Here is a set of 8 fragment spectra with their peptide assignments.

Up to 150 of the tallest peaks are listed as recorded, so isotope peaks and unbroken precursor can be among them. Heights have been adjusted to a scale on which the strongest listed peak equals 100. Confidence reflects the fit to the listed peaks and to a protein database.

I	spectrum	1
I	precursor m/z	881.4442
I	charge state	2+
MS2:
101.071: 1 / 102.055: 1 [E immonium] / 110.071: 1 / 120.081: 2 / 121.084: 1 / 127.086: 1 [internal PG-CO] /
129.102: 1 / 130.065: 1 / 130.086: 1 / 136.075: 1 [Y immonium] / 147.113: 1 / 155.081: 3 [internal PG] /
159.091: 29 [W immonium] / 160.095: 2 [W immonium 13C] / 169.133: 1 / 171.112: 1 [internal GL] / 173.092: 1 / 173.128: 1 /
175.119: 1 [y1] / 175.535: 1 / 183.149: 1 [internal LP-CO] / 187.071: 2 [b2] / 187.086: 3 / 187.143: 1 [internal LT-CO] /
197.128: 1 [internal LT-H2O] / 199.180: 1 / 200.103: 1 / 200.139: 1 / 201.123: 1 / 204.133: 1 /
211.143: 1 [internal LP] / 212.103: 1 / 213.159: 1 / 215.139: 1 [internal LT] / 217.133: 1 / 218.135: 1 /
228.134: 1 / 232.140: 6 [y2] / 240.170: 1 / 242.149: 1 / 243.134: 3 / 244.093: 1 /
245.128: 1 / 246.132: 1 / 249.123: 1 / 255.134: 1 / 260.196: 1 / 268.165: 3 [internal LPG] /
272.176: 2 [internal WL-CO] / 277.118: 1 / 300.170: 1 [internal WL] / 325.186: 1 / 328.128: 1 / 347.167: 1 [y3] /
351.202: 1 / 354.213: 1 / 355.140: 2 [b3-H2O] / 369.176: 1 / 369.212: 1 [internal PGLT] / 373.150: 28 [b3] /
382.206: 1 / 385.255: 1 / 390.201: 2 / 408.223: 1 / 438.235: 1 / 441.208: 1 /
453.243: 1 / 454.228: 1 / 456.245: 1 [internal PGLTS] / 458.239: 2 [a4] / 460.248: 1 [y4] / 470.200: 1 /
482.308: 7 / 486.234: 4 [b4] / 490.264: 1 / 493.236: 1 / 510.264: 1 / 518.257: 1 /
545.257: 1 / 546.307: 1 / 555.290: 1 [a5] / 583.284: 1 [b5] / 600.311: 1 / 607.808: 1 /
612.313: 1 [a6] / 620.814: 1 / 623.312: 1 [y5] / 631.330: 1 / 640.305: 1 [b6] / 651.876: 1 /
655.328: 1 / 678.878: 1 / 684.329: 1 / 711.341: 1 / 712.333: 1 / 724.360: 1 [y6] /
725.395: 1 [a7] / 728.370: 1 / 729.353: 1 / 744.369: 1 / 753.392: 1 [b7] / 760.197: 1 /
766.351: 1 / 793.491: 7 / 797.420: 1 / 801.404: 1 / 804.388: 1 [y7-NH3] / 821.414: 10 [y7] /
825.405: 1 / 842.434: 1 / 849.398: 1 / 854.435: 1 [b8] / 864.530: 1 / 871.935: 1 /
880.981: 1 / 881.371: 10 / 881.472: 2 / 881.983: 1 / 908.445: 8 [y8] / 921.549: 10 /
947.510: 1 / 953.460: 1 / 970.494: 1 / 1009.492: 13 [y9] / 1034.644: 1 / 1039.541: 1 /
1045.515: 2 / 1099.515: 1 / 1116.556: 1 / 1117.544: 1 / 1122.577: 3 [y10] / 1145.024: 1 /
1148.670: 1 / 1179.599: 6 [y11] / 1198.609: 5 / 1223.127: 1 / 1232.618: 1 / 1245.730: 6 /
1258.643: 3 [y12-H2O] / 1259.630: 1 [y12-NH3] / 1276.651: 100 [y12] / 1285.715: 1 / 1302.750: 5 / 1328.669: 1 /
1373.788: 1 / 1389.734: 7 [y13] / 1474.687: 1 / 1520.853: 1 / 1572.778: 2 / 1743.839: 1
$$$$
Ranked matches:
* GEWLPGLTSPTYLDGR (0.99)
Theoretical neutral mass: 1760.8733 Da

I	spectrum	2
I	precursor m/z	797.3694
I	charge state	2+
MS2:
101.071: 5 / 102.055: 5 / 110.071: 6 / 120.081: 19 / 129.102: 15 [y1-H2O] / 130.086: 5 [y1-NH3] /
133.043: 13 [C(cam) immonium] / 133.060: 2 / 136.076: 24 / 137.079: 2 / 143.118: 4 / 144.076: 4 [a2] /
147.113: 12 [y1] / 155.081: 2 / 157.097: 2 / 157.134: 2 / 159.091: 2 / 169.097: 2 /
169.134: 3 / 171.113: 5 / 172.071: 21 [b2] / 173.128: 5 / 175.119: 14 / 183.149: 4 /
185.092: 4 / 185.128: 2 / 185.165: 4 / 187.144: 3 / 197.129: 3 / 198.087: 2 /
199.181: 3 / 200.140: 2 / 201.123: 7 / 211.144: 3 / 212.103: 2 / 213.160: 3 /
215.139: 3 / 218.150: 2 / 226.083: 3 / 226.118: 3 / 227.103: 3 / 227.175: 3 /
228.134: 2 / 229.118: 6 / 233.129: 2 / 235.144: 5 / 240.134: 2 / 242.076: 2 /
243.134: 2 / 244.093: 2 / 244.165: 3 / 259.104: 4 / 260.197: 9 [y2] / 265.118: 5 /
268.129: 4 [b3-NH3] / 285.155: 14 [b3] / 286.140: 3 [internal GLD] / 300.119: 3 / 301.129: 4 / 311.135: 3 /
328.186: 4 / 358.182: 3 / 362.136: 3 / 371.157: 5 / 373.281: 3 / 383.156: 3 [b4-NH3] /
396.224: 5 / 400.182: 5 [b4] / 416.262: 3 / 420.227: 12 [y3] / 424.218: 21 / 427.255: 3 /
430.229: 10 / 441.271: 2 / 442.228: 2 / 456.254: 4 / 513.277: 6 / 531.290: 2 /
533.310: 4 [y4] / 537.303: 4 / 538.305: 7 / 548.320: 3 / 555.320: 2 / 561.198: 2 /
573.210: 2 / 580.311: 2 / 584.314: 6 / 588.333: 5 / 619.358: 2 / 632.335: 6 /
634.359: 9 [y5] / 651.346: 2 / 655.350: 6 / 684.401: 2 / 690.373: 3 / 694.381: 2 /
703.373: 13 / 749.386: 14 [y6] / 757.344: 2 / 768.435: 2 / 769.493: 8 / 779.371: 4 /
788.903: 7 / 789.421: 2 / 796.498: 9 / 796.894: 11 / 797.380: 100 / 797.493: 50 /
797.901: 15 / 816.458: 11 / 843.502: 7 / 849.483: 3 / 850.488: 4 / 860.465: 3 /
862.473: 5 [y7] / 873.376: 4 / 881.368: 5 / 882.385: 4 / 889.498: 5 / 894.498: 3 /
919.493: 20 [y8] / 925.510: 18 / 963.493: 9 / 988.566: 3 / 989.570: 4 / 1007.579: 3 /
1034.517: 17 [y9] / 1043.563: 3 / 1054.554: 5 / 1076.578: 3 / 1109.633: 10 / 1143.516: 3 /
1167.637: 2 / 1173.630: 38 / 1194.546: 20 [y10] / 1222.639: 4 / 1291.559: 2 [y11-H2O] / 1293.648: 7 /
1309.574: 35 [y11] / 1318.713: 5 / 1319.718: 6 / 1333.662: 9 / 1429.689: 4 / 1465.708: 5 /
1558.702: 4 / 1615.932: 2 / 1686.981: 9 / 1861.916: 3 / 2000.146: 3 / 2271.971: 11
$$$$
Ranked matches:
* NGLDC[Carbamidomethyl]DGLDTLC[Carbamidomethyl]IK (0.99)
Theoretical neutral mass: 1592.7174 Da

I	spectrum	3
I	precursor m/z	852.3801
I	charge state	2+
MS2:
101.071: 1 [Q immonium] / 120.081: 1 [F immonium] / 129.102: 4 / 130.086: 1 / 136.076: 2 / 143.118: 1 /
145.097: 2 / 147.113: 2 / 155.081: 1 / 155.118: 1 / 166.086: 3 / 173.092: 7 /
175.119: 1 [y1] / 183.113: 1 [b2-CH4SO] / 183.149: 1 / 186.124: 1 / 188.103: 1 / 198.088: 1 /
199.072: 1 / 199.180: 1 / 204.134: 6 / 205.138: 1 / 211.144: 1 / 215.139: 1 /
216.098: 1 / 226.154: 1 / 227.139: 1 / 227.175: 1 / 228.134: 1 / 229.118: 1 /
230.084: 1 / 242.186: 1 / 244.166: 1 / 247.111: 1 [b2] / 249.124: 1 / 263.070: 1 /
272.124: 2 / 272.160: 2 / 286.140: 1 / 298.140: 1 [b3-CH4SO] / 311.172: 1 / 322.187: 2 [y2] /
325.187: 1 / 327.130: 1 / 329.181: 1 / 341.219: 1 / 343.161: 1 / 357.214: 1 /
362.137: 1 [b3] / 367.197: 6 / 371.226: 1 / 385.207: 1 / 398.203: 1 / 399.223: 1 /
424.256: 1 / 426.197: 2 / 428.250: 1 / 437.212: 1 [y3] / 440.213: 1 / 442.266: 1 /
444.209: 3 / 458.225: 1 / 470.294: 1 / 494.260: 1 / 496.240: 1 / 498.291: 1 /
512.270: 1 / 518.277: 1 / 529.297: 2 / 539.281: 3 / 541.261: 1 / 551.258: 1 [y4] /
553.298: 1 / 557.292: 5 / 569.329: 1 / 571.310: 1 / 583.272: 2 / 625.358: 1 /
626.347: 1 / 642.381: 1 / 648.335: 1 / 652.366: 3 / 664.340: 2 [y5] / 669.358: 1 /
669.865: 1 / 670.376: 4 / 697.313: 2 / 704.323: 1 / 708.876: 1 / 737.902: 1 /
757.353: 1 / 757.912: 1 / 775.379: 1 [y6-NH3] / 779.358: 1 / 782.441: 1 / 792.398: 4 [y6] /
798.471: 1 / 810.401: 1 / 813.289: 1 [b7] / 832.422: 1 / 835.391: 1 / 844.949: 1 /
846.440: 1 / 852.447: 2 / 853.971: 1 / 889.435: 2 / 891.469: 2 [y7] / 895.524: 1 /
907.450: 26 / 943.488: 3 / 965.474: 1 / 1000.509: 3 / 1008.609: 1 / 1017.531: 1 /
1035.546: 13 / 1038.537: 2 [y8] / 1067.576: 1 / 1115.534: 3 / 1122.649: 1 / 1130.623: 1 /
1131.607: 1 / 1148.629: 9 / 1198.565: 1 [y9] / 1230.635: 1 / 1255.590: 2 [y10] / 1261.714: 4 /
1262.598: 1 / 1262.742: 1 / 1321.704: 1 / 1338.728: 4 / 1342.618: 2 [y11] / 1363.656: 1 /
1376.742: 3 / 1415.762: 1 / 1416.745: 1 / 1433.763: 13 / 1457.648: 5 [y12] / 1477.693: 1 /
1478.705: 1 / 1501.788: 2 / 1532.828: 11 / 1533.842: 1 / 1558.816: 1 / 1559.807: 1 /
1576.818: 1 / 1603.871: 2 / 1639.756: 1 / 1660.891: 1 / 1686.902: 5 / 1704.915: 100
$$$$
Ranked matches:
* VM[Oxidation]DSGC[Carbamidomethyl]FVQLNDFR (0.90)
Theoretical neutral mass: 1702.7443 Da

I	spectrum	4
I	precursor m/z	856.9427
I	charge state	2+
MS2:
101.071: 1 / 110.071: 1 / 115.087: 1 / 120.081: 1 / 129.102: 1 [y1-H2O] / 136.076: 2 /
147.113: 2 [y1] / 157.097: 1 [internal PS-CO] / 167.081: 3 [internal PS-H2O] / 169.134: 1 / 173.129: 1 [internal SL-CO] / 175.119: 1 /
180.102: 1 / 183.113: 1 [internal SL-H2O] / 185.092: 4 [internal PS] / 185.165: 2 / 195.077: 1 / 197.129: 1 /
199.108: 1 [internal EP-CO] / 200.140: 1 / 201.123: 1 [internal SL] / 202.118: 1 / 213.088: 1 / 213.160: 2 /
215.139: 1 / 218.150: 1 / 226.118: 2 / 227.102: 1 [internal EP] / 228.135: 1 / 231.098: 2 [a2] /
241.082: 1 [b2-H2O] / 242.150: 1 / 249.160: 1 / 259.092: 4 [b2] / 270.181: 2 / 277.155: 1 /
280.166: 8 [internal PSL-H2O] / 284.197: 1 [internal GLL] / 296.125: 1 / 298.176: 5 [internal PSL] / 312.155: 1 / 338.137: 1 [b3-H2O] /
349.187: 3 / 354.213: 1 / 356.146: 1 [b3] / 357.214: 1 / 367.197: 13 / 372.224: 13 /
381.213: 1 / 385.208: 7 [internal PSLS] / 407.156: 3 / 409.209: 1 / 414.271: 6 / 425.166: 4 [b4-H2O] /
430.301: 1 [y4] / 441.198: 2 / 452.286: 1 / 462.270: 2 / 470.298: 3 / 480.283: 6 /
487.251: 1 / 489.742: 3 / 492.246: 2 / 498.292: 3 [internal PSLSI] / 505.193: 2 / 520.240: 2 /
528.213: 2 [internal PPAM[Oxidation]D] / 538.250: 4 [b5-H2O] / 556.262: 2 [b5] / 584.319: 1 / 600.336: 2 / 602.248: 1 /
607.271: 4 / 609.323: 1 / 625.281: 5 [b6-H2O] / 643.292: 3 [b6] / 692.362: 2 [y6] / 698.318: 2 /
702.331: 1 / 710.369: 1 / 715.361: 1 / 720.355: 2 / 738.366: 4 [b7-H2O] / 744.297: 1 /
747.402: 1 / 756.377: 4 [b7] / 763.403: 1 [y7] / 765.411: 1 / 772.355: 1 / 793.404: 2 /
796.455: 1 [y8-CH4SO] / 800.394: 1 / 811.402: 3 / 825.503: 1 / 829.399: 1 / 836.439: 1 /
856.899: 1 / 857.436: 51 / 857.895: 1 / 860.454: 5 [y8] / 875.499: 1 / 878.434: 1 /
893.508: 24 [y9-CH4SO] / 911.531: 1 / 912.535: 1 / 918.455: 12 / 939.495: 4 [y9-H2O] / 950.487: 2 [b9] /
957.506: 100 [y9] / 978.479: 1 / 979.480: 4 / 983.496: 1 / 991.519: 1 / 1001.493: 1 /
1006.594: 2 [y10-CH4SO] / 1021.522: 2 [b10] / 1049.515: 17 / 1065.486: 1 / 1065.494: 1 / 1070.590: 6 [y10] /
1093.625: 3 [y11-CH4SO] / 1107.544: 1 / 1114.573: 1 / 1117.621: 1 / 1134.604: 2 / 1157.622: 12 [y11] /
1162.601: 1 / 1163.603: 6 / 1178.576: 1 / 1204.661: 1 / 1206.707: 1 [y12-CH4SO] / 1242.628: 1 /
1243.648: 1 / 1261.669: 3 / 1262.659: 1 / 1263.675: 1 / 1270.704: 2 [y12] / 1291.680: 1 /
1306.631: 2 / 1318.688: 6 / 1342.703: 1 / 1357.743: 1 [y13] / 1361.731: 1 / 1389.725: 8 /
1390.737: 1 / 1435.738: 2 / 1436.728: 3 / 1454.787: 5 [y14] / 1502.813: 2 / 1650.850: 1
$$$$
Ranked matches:
* EEPSLSIPPAM[Oxidation]DGLLK (0.99)
Theoretical neutral mass: 1711.8702 Da

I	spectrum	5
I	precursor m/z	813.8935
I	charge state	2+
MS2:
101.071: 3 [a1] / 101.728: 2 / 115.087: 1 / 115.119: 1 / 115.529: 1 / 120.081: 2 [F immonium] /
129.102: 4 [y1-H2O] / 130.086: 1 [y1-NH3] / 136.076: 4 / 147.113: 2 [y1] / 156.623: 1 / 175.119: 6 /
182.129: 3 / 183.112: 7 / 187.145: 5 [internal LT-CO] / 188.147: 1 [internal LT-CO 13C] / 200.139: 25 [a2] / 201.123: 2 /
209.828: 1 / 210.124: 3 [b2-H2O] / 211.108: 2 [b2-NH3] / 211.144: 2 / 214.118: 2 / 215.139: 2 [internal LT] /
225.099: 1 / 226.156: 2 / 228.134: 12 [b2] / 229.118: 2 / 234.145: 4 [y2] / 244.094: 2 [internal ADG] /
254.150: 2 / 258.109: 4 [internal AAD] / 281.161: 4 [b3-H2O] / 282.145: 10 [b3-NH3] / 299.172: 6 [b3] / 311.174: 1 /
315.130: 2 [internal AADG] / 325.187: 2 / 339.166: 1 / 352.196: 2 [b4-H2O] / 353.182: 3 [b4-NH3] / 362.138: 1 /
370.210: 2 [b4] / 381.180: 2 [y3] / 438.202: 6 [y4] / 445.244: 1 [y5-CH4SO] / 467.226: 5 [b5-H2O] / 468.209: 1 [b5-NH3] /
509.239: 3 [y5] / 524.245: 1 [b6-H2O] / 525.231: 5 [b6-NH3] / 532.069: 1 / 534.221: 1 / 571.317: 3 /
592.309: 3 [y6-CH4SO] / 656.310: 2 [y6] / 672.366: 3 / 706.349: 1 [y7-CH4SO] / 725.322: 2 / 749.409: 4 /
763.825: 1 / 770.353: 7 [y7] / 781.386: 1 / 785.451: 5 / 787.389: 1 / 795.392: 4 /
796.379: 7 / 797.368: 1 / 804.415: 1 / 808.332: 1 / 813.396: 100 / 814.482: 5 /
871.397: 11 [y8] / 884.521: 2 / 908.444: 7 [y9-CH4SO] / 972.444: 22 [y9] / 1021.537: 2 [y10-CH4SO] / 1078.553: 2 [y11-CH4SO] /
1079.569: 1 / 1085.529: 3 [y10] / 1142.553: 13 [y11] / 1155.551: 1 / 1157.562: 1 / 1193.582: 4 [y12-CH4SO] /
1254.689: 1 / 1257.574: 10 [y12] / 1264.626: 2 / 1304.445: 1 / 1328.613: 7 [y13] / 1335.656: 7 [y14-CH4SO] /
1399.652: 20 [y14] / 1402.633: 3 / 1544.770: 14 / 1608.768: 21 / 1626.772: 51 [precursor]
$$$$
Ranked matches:
* QVAADGLTTNFAGM[Oxidation]SK (0.99)
Theoretical neutral mass: 1625.7719 Da

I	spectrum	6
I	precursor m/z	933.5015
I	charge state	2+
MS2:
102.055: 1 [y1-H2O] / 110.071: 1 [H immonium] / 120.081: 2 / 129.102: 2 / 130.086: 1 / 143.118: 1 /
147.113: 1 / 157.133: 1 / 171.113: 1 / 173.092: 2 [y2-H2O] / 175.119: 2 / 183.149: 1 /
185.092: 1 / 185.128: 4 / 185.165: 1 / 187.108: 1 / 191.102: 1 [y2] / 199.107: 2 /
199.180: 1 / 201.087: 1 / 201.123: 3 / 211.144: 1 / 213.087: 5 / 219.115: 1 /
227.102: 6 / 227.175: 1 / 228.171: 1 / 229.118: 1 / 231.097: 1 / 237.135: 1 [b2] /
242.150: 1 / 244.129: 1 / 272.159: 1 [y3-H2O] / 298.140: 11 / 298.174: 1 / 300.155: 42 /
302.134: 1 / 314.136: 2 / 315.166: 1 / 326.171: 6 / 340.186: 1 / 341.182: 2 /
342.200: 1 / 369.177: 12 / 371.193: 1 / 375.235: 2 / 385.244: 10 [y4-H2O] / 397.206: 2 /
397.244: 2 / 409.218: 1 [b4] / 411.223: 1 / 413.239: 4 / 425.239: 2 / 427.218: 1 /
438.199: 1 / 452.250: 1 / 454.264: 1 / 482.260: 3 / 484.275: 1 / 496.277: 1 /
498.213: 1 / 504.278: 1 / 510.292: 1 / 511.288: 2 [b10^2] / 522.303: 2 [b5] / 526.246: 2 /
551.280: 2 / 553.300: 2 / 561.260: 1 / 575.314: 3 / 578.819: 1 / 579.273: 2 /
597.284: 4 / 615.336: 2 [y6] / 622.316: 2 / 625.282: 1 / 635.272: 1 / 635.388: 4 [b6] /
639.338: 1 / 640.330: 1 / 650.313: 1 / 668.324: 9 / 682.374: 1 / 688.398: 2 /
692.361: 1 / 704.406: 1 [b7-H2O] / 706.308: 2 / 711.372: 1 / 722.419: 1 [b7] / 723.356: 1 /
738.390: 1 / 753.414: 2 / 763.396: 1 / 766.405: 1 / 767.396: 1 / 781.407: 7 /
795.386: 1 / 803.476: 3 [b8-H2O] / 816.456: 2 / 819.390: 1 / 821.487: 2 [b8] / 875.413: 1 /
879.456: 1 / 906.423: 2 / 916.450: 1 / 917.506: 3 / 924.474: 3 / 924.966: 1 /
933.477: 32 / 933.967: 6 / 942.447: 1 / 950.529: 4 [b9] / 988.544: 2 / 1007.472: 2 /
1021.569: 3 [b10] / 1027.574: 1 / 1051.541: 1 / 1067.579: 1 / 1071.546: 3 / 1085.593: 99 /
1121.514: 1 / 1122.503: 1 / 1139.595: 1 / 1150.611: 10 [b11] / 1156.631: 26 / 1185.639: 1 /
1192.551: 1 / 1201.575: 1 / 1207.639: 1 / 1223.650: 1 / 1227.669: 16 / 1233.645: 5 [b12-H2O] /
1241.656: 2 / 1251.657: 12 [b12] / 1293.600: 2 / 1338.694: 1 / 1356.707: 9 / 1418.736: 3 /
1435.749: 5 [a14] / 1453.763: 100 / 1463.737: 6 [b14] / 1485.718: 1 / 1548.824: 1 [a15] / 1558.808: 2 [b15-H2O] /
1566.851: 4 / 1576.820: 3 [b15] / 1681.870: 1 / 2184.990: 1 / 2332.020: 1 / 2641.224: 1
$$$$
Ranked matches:
* VHTALLSVEAETPDLVAT (0.90)
Theoretical neutral mass: 1864.9782 Da

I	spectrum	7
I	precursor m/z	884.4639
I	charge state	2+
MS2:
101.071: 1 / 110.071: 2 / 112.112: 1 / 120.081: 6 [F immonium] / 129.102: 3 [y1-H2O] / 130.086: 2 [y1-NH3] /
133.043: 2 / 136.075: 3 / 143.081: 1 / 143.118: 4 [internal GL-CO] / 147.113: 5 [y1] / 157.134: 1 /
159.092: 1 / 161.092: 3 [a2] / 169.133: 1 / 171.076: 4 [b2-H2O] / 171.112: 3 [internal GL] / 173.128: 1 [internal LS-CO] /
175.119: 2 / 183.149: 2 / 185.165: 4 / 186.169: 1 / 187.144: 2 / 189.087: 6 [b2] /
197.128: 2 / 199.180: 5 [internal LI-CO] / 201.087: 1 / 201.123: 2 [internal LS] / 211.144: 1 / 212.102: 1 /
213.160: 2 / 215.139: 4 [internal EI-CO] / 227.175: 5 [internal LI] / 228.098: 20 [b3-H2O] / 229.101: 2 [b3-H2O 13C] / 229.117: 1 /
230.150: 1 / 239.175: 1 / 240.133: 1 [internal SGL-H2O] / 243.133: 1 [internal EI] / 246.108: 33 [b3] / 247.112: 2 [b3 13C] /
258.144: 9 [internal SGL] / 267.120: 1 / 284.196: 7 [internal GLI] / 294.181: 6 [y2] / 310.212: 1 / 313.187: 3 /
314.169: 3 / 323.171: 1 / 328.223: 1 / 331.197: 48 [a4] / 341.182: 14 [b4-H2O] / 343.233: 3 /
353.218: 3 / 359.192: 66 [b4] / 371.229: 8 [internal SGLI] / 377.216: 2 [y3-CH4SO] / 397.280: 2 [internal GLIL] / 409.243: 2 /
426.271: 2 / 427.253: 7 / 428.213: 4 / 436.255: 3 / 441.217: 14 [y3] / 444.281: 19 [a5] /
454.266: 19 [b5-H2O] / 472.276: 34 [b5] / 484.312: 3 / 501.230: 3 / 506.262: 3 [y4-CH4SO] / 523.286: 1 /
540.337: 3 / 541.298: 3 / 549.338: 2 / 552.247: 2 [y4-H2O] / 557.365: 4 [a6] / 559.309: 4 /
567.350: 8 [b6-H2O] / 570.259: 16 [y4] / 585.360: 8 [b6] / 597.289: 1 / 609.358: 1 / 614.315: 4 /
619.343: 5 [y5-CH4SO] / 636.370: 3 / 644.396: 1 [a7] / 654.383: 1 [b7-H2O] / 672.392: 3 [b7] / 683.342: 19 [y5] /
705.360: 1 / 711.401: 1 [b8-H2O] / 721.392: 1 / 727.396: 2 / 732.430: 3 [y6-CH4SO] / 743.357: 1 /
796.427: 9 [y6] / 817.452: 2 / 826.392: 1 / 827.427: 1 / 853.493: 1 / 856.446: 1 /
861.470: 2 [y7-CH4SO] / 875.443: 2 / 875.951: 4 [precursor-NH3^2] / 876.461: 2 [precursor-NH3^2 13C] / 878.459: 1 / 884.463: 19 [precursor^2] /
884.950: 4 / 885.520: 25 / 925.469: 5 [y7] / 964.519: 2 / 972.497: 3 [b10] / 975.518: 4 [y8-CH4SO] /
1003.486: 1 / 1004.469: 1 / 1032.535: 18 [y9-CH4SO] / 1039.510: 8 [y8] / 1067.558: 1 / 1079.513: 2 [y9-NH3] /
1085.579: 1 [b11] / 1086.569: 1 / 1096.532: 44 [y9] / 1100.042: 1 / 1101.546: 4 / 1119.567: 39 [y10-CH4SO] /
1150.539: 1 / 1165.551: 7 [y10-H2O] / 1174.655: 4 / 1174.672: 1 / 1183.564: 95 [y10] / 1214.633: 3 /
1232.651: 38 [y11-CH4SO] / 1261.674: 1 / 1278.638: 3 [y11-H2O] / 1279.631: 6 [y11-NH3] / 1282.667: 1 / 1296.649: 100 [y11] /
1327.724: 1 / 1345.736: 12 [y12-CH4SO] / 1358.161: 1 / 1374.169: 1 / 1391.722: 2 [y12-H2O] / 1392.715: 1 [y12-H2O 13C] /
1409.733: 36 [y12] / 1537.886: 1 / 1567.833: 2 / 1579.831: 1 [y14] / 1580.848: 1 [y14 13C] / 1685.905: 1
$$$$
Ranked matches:
* TSGLILSGNEILEM[Oxidation]FK (0.99)
Theoretical neutral mass: 1766.9124 Da

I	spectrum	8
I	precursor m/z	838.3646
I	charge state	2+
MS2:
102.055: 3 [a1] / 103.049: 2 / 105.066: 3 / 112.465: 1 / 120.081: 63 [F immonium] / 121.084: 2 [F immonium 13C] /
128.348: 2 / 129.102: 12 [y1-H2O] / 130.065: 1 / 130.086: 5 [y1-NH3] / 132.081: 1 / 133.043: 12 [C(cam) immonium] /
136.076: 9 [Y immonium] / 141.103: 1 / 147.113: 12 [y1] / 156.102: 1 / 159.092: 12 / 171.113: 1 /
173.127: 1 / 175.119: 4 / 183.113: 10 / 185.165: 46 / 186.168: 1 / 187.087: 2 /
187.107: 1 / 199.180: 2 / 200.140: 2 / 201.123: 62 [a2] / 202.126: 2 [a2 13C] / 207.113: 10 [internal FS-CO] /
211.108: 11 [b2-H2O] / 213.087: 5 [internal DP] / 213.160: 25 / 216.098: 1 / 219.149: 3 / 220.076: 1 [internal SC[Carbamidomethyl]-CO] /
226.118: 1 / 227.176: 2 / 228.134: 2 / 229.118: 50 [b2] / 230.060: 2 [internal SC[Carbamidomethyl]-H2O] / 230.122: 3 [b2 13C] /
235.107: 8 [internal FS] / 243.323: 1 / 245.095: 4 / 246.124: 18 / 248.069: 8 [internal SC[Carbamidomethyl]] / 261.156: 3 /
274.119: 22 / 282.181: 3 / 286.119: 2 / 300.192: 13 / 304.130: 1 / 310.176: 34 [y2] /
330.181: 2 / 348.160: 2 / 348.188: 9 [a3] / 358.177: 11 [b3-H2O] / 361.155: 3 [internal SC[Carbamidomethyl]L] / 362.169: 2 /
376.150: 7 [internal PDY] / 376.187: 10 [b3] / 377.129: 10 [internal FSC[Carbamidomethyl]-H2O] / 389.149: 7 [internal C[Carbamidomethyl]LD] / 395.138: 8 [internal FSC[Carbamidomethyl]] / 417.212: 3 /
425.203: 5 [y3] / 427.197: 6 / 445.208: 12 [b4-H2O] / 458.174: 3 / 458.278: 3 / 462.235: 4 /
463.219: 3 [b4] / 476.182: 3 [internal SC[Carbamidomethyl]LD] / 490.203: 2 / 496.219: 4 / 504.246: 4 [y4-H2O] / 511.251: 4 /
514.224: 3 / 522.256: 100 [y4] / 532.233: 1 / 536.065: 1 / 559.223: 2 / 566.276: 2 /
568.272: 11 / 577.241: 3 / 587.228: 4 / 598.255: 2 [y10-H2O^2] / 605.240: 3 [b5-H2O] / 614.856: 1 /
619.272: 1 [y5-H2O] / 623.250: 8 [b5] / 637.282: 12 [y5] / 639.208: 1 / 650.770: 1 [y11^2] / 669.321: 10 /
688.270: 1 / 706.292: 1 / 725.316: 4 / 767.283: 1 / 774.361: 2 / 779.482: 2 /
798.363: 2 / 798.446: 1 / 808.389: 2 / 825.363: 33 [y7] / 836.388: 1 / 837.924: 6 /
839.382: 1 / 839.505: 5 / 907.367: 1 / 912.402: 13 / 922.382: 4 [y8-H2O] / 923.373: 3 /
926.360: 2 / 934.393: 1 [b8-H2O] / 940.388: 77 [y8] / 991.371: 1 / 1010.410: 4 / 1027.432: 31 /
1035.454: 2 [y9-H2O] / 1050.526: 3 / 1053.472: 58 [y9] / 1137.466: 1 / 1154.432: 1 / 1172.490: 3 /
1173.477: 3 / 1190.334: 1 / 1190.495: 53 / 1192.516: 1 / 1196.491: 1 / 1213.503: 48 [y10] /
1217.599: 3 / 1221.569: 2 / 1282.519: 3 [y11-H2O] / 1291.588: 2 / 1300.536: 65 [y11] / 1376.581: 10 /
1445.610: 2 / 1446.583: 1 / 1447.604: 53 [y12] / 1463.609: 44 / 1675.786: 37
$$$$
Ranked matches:
* EVFSC[Carbamidomethyl]LDTSDPDYK (0.99)
Theoretical neutral mass: 1674.7083 Da

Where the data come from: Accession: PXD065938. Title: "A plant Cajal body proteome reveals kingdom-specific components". Species of origin: Nicotiana benthamiana. Proteolytic enzyme: trypsin. Fragments with a clear isotope pattern were recalculated as singly charged ions.